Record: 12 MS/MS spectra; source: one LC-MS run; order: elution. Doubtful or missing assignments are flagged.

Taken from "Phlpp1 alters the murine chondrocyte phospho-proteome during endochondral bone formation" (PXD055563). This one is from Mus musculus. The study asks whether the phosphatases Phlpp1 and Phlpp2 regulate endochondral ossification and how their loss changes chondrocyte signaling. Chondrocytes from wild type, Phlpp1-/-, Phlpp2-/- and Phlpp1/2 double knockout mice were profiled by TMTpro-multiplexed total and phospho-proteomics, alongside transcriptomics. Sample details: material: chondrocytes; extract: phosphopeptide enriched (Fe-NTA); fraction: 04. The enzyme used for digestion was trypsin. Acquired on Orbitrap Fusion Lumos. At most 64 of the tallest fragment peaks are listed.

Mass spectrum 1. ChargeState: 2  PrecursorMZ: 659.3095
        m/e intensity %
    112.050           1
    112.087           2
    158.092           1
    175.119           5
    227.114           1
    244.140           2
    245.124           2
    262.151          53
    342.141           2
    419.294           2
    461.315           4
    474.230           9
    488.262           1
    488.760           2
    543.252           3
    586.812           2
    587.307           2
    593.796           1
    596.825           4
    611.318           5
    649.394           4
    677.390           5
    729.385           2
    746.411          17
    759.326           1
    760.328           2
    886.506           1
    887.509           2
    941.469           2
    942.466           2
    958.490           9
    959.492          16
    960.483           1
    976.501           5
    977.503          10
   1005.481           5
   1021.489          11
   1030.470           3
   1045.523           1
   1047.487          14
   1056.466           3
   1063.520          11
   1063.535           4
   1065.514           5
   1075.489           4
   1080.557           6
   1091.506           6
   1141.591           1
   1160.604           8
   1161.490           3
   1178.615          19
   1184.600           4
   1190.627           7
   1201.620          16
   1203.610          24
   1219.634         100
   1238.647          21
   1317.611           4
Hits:
1. [TMTpro]-RSES[Phospho]PDSR - 99%
Bonds covered: 5 of 7
Organism: Mus musculus
Residues whose order the peaks leave open: S2-E3, P5-D6
Peak labels:
262.151 → y2
746.411 → b4-H3PO4
474.230 → y4
958.490 → b6-H3PO4
175.119 → y1
677.390 → b3
649.394 → a3
1317.611 → parent
461.315 → b1
543.252 → y5-H3PO4
1056.466 → b6
244.140 → y2-H2O
112.087 → immonium R-NH3
245.124 → y2-NH3
759.326 → y7-H3PO4
158.092 → y1-NH3
1045.523 → b7-H3PO4

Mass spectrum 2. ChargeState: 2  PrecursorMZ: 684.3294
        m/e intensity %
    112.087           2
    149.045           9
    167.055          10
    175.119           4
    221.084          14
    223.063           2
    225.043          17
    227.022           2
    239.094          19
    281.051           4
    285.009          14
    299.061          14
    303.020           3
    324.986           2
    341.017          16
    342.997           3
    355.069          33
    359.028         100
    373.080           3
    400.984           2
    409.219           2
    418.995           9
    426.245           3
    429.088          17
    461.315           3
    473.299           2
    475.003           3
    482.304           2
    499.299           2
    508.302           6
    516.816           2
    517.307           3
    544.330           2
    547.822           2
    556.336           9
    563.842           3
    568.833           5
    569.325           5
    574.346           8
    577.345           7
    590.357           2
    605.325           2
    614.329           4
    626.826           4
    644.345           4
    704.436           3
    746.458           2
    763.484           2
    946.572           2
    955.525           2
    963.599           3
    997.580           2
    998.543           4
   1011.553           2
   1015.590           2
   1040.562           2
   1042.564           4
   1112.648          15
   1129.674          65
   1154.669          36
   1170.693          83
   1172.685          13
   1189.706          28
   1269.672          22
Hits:
1. [TMTpro]-RERS[Phospho]LS[Phospho]R - 90%
Bonds covered: 4 of 6
Residues whose order the peaks leave open: S4-S6
Peak labels:
175.119 → y1
461.315 → b1
112.087 → immonium R-NH3
746.458 → b3
590.357 → b2

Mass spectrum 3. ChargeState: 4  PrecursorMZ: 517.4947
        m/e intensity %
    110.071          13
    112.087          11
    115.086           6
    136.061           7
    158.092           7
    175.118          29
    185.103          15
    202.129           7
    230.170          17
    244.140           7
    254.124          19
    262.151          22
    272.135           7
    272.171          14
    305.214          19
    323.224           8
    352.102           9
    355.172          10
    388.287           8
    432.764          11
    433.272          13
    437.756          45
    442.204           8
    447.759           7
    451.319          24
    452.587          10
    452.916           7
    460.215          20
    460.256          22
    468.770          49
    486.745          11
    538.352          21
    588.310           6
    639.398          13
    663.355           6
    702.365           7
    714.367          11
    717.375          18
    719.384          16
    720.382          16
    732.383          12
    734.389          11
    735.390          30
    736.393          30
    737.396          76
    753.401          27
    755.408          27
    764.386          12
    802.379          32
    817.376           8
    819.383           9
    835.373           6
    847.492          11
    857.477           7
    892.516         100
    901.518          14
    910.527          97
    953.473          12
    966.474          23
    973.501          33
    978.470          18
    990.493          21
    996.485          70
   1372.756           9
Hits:
1. [TMTpro]-AGPGDRDPPSRGEES[Phospho]R - 55%
2. [TMTpro]-AGPGDRDPPS[Phospho]RGEESR - 35%
Localization is not certain.
Organism: Mus musculus
Peak labels (first sequence):
996.485 → y9-H3PO4
973.501 → b7
802.379 → y7-H3PO4
175.118 → y1
305.214 → whole tag
433.272 → b2
734.389 → b12²⁺
112.087 → immonium R-NH3
244.140 → y2-H3PO4
158.092 → y1-NH3

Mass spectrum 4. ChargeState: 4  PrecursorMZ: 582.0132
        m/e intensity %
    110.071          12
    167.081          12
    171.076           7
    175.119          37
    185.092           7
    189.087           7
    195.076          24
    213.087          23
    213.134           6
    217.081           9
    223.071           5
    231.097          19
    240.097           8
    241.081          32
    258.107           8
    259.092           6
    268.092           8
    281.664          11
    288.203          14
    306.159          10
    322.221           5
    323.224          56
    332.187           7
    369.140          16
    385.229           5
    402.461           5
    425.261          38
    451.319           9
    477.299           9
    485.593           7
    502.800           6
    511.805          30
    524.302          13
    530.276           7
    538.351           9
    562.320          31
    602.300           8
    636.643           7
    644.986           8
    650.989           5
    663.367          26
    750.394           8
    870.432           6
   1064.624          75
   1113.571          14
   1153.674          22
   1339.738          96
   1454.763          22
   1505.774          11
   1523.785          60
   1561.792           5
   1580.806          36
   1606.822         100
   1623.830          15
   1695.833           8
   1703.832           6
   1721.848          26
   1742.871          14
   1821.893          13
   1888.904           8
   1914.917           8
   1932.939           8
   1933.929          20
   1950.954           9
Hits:
1. [TMTpro]-EEQTDTS[Phospho]DGESVTHHIR - 30%
2. [TMTpro]-EEQT[Phospho]DTSDGESVTHHIR - 25%
3. [TMTpro]-EEQTDT[Phospho]SDGESVTHHIR - 20%
4. [TMTpro]-EEQTDTSDGES[Phospho]VTHHIR - 15%
Localization is not certain.
Organism: Mus musculus
Peak labels (first sequence):
425.261 → y3
175.119 → y1
562.320 → y4
663.367 → y5
288.203 → y2
110.071 → immonium H
281.664 → y4²⁺
332.187 → y5²⁺
213.134 → y3²⁺

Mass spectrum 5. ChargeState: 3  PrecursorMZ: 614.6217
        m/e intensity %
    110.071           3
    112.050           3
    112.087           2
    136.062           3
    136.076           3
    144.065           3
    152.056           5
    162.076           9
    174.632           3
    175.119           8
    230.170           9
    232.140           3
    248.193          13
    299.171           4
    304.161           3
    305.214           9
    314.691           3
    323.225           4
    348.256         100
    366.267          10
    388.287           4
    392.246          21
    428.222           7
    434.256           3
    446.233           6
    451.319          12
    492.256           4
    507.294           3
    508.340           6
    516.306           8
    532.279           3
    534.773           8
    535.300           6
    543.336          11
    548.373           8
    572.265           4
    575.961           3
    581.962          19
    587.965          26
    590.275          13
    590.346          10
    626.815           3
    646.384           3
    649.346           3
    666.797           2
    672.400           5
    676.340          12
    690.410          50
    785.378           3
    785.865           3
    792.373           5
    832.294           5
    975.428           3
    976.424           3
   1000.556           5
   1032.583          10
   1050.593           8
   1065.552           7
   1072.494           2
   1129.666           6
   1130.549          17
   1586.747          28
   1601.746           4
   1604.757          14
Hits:
1. [TMTpro]-SGSYSGRS[Phospho]PSPYGR - 70%
2. [TMTpro]-SGS[Phospho]YSGRSPSPYGR - 10%
3. [TMTpro]-SGSYS[Phospho]GRSPSPYGR - 5%
Localization is not certain.
Organism: Mus musculus
Peak labels (first sequence):
392.246 → b1
581.962 → parent-H3PO4³⁺
676.340 → y6
305.214 → whole tag
534.773 → b8-H3PO4²⁺
175.119 → y1
492.256 → y4
136.076 → immonium Y
232.140 → y2
626.815 → b10-H3PO4²⁺
785.378 → b13-H3PO4²⁺
666.797 → b10-H2O²⁺
112.087 → immonium R-NH3

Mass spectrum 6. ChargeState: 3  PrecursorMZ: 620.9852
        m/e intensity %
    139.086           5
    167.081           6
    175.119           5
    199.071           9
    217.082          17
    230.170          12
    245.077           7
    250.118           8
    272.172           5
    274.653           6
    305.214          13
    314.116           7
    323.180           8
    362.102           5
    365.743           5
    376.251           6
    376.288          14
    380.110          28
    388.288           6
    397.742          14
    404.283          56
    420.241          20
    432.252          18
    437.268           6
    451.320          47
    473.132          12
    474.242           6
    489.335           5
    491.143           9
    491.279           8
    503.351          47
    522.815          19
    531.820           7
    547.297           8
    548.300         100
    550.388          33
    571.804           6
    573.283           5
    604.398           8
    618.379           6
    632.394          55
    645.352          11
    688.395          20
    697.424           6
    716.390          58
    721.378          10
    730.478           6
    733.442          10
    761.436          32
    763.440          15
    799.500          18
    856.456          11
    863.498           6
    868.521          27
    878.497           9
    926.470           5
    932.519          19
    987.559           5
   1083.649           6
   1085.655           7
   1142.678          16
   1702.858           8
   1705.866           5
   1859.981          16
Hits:
1. [TMTpro]-DQPAPSS[Phospho]PM[Oxidation]VK[TMTpro] - 95%
Bonds covered: 8 of 10
Organism: Mus musculus
Residues whose order the peaks leave open: P5-S7
Peak labels:
548.300 → b2
716.390 → b4
451.320 → y1
550.388 → y2
420.241 → b1
688.395 → a4
432.252 → y5-H3PO4²⁺
397.742 → y4²⁺
305.214 → whole tag
645.352 → b3
863.498 → y5-H3PO4
697.424 → y3
730.478 → y4-CH4SO
573.283 → y7²⁺
365.743 → y4-CH4SO²⁺

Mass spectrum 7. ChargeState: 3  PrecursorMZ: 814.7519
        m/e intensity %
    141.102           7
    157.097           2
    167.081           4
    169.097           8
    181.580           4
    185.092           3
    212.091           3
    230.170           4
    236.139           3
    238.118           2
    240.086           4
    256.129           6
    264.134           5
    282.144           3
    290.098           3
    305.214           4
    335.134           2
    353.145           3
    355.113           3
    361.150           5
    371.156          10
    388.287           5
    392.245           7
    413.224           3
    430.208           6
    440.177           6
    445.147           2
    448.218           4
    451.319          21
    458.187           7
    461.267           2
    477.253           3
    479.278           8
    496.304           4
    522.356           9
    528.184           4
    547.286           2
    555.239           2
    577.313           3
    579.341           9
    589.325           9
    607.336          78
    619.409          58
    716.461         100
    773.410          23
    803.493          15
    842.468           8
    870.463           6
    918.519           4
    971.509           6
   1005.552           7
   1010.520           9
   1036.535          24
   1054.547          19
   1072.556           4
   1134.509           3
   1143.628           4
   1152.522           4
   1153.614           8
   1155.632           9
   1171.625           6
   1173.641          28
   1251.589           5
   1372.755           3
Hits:
1. [TMTpro]-SSQPS[Phospho]PTTVPASDSPPAK[TMTpro] - 98%
Bonds covered: 11 of 17
Organism: Mus musculus
Residues whose order the peaks leave open: P4-V9, P10-A11
Peak labels:
716.461 → y4
607.336 → b3
619.409 → y3
1173.641 → y9
773.410 → b5-H3PO4
451.319 → y1
803.493 → y5
371.156 → internal PASD
579.341 → a3
589.325 → b3-H2O
522.356 → y2
1155.632 → y9-H2O
479.278 → b2
169.097 → internal PA
1005.552 → y7
392.245 → b1
458.187 → internal PASDS
141.102 → internal PA-CO
870.463 → b6-H3PO4
971.509 → b7-H3PO4
1171.625 → b9-H3PO4
256.129 → internal PAS
1251.589 → b9-H2O
264.134 → internal SPP-H2O
305.214 → whole tag
1072.556 → b8-H3PO4
918.519 → y6
1152.522 → b8-H2O
167.081 → internal SP-H2O
282.144 → internal SPP
290.098 → internal SDS
185.092 → internal SP
555.239 → internal PASDSP
461.267 → b2-H2O
238.118 → internal PAS-H2O
157.097 → internal SP-CO

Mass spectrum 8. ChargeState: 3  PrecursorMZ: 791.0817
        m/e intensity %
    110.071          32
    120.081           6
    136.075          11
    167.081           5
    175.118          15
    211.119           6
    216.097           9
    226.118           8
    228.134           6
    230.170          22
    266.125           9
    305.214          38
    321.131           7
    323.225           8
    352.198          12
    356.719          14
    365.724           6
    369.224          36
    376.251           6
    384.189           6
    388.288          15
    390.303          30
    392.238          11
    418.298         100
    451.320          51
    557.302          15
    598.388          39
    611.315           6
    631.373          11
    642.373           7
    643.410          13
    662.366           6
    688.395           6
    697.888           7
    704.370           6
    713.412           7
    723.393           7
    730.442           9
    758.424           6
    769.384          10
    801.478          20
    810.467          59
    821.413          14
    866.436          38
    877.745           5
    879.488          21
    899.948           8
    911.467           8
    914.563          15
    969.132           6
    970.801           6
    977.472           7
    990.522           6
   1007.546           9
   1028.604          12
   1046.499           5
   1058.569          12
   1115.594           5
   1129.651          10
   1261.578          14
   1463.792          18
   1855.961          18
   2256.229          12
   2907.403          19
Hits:
1. [TMTpro]-LPQSALNTHQS[Phospho]PDFK[TMTpro] - 99%
Bonds covered: 12 of 14
Organism: Mus musculus
Residues whose order the peaks leave open: P2-Q3, H9-Q10
Peak labels:
418.298 → b1
810.467 → y4
451.320 → y1
598.388 → y2
305.214 → whole tag
110.071 → immonium H
390.303 → a1
879.488 → y5-H3PO4
801.478 → b5
1463.792 → b11-H3PO4
1855.961 → y14-H3PO4
914.563 → b6
643.410 → b3
1028.604 → b7
1129.651 → b8
1007.546 → y6-H3PO4
730.442 → b4
216.097 → internal QS
266.125 → internal HQ
226.118 → internal PQ
977.472 → y5
697.888 → b10²⁺
713.412 → y3
384.189 → internal PQSA
758.424 → parent-H3PO4³⁺
611.315 → internal PQSALN
120.081 → immonium F
228.134 → internal LN

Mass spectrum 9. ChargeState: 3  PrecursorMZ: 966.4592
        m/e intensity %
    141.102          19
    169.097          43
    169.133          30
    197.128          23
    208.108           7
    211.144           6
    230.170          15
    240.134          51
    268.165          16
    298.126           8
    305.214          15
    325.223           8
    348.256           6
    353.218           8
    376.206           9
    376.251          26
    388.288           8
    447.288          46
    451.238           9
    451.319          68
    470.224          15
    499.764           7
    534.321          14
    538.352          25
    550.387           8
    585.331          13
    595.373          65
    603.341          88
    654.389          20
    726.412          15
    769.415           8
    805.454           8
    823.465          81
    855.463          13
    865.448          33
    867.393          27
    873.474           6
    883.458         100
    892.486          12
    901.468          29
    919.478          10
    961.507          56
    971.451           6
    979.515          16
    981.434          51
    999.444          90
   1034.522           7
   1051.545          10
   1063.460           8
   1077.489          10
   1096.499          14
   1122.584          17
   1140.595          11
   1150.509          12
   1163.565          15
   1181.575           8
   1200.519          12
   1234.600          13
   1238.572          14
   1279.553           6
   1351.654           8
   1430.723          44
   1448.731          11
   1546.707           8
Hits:
1. [TMTpro]-AASS[Phospho]PSNPAALPVASDSS[Phospho]PMGSK[TMTpro] - 95%
Bonds covered: 14 of 22
Organism: Mus musculus
Residues whose order the peaks leave open: S4-N7, P12-A14, S15-D16, S17-S18
Peak labels:
999.444 → b7
603.341 → b4-H3PO4
823.465 → y5
451.319 → y1
595.373 → y3
981.434 → b7-H2O
240.134 → internal PAA
447.288 → b2
169.097 → internal PA
169.133 → internal PV-CO
901.468 → b7-H3PO4
867.393 → b6-H2O
376.251 → b1
538.352 → y2
197.128 → internal PV
141.102 → internal PA-CO
268.165 → internal PVA
979.515 → y7-H3PO4
305.214 → whole tag
470.224 → internal PVASD
726.412 → y4
534.321 → b3
1238.572 → b10
1096.499 → b8
892.486 → y6-H3PO4
1150.509 → b9-NH3
1140.595 → b10-H3PO4
1077.489 → y7
353.218 → internal PAAL
1181.575 → y9-H3PO4
1546.707 → y12
805.454 → y5-H2O
1351.654 → b11
1279.553 → y9
348.256 → a1
971.451 → a7
211.144 → internal LP

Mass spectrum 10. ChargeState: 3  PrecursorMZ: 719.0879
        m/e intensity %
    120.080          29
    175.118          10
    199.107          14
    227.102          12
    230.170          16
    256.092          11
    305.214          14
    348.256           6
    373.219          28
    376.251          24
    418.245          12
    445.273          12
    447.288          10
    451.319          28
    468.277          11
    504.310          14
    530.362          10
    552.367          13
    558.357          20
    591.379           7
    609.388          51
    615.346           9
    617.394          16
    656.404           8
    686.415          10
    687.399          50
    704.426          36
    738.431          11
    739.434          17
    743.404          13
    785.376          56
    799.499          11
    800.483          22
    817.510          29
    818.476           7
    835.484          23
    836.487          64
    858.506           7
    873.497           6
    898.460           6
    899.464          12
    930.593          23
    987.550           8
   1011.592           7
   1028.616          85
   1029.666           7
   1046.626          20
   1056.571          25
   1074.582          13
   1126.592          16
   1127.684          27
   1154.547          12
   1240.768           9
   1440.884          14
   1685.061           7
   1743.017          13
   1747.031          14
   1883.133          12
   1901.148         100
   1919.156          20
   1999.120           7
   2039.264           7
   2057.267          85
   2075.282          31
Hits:
1. [TMTpro]-AAGISLIVPGK[TMTpro]S[Phospho]PTR - 99%
Bonds covered: 10 of 14
Organism: Mus musculus
Residues whose order the peaks leave open: P9-S12, P13-T14
Peak labels:
1028.616 → y7-H3PO4
704.426 → b5
817.510 → b6
373.219 → y3
1127.684 → y8-H3PO4
376.251 → b1
930.593 → b7
617.394 → b4
1126.592 → y7
1440.884 → y11-H3PO4
504.310 → b3
305.214 → whole tag
799.499 → b6-H2O
447.288 → b2
686.415 → b5-H2O
175.118 → y1
1240.768 → y9-H3PO4
1029.666 → b8
1685.061 → b12-H3PO4
348.256 → a1

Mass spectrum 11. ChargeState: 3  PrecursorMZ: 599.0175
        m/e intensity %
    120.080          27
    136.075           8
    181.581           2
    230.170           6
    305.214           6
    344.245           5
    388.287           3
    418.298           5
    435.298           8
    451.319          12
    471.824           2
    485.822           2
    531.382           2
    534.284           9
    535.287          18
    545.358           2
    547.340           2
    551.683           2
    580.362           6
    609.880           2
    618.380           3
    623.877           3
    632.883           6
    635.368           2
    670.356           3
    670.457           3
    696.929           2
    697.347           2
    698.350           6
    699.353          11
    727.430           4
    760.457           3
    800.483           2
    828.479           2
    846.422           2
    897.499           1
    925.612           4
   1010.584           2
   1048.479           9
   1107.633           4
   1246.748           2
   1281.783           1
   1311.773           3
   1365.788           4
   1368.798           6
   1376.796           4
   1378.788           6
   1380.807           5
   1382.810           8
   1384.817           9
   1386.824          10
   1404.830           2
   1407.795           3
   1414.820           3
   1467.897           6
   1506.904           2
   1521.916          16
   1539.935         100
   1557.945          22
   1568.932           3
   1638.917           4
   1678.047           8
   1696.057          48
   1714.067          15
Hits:
1. [TMTpro]-ILRLS[Phospho]TFEK[TMTpro] - 99%
Bonds covered: 7 of 8
Organism: Mus musculus
Residues whose order the peaks leave open: L4-S5
Peak labels:
120.080 → immonium F
451.319 → y1
435.298 → b5-H3PO4²⁺
305.214 → whole tag
580.362 → y2
418.298 → b1
344.245 → b3²⁺
727.430 → y3
623.877 → b8-H3PO4²⁺
670.457 → b3-NH3
828.479 → y4
531.382 → b2
1246.748 → b8-H3PO4
1010.584 → y6-H3PO4
485.822 → b6-H3PO4²⁺
897.499 → y5-H3PO4

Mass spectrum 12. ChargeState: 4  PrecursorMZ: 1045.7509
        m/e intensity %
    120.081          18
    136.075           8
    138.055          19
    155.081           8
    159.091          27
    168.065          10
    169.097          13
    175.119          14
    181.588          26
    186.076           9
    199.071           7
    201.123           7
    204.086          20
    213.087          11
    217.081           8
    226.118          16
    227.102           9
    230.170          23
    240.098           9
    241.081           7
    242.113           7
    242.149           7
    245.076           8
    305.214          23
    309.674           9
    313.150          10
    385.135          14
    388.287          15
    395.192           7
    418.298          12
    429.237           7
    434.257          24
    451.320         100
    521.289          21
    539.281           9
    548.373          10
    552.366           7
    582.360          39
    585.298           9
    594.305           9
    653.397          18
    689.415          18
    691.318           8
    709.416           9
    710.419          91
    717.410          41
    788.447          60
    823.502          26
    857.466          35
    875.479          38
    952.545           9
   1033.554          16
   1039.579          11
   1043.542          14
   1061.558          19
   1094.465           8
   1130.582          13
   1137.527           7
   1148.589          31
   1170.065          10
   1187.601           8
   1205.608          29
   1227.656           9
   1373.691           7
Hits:
1. [TMTpro]-ESPVASWSGPALQEPDGDELS[Phospho]ESSLSTSELGAMK[TMTpro] - 35%
2. [TMTpro]-ESPVASWSGPALQEPDGDELSES[Phospho]SLSTSELGAMK[TMTpro] - 30%
3. [TMTpro]-ESPVASWSGPALQEPDGDELSESS[Phospho]LSTSELGAMK[TMTpro] - 30%
Localization is not certain.
Organism: Mus musculus
Peak labels (first sequence):
451.320 → y1
710.419 → y4
788.447 → b5
717.410 → b4
582.360 → y2
875.479 → b6
857.466 → b6-H2O
1148.589 → b8
1205.608 → b9
159.091 → immonium W
823.502 → y5
434.257 → b1
305.214 → whole tag
521.289 → b2
1061.558 → b7
653.397 → y3
689.415 → a4
226.118 → internal GPA
1043.542 → b7-H2O
385.135 → internal PDGD
169.097 → internal PA
1130.582 → b8-H2O
1039.579 → y7
213.087 → internal PD
1170.065 → y20-H3PO4²⁺
313.150 → internal SGPA
952.545 → y6
539.281 → internal PALQE
227.102 → internal EP
1227.656 → y9
217.081 → internal ES
245.076 → internal DE
155.081 → internal GP
1187.601 → b9-H2O
1373.691 → b11
242.113 → internal SGP
242.149 → internal LQ
199.071 → internal ES-H2O
201.123 → internal SL